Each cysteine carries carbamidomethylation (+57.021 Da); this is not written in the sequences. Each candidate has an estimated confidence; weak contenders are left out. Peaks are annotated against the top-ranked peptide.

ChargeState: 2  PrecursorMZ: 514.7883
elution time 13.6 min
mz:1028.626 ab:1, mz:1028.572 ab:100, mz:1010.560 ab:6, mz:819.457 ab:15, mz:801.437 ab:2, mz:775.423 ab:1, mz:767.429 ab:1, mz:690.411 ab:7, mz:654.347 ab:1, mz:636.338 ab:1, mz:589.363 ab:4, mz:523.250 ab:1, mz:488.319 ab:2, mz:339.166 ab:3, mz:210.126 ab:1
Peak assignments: none
Best match: none found

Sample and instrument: Sample organism: Akkermansia muciniphila ATCC BAA-835. Cell pellets lysed in 8 M urea, reduced, FASP alkylation and trypsin digestion, C18 ZipTip desalting; nanoElute C18 (25 cm Aurora) separation on a timsTOF Pro in positive DDA-PASEF mode; spectral counting (NSAF) quantification. Digest: trypsin. The measurements were made on timsTOF Pro.